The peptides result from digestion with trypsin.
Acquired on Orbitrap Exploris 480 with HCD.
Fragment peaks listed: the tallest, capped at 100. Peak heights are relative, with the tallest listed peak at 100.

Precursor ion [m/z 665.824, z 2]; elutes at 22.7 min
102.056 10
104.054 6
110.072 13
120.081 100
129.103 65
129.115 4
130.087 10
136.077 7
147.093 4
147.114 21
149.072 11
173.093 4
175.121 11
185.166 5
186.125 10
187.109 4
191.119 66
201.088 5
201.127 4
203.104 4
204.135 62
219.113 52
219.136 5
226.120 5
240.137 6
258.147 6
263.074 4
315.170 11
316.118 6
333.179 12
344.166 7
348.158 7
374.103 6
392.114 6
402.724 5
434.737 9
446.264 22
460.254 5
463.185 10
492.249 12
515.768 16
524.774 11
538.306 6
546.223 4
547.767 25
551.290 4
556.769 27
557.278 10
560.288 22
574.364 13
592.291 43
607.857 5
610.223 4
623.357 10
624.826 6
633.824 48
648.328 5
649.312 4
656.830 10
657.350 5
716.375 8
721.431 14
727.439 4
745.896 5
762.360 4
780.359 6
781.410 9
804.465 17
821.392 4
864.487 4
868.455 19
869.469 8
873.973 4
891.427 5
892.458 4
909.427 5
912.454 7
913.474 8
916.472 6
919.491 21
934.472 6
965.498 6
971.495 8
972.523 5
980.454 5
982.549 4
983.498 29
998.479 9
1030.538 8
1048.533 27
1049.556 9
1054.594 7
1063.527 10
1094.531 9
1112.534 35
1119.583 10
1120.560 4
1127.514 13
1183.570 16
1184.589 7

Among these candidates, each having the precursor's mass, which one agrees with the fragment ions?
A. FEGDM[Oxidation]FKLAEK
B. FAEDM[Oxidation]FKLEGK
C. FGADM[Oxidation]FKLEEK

Answer B: FAEDM[Oxidation]FKLEGK. Number of matched b and y ions: 3 for A, 20 for B and 3 for C.

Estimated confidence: 0.99
Peak assignments:
imm F: 120.08
a2: 191.12
y1-H2O: 129.10
y2: 204.14
b2: 219.11
precursor-CH4SO++: 633.82
y10++: 592.29
y9: 1112.53
y8: 983.50
y9-CH4SO: 1048.53
y9++: 556.77
y9-H2O++: 547.77
y10-CH4SO++: 560.29
y4: 446.26
y1: 147.11
y8-CH4SO: 919.49
y7: 868.46
y7-CH4SO: 804.47
y10: 1183.57
y6: 721.43
y5: 574.36
b9: 1127.51
y3: 333.18
y8++: 492.25
y3-H2O: 315.17
y9-CH4SO++: 524.77
y1-NH3: 130.09
precursor-H2O++: 656.83
imm E: 102.06
b4: 463.19
y2-H2O: 186.13
b8: 998.48
y9-H2O: 1094.53
y7++: 434.74
b3: 348.16
internal EDM[Oxidation]-H2O: 374.10
internal EDM[Oxidation]: 392.11
internal AED: 316.12
imm M: 104.05
b8-CH4SO: 934.47
y8-CH4SO++: 460.25
b8-H2O: 980.45
internal AE: 201.09
internal AE-CO: 173.09
b7-CH4SO: 821.39
b5: 610.22
b5-CH4SO: 546.22
y2-NH3: 187.11